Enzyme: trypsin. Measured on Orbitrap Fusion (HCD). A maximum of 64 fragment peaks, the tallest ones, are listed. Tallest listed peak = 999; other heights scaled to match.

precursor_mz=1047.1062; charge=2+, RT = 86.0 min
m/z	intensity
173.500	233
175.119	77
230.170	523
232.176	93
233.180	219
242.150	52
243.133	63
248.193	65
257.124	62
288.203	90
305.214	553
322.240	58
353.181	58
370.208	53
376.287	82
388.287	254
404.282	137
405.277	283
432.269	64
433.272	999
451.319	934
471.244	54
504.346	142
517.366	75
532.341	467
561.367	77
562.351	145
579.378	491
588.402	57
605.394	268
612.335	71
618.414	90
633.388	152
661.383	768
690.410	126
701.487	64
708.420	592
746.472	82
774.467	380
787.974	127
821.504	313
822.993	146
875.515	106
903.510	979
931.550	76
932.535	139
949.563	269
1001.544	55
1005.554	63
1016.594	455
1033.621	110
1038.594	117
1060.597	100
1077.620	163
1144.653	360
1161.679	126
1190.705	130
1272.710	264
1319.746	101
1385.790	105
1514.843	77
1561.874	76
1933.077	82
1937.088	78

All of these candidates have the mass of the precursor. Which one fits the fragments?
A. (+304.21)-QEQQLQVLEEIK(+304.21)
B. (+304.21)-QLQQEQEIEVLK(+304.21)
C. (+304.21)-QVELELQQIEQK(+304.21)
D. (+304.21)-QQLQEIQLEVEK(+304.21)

Best fit: C

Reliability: 0.99
Annotated peaks:
mz,ion
451.319,y1+
579.378,y2+
708.420,y3+
821.504,y4+
949.563,y5+
1077.620,y6+
1190.705,y7+
1319.746,y8+
1561.874,y10+
433.272,b1+
532.341,b2+
661.383,b3+
774.467,b4+
903.510,b5+
1016.594,b6+
1144.653,b7+
1272.710,b8+
1385.790,b9+
1514.843,b10+
561.367,y2-H2O+
562.351,y2-NH3+
690.410,y3-H2O+
931.550,y5-H2O+
932.535,y5-NH3+
1060.597,y6-NH3+
405.277,a1+
504.346,a2+
633.388,a3+
746.472,a4+
875.515,a5+
1038.594,precursor-NH3++
242.150,int. LQ
243.133,int. EL
257.124,int. QQ
370.208,int. LQQ
471.244,int. VELE
305.214,tag ion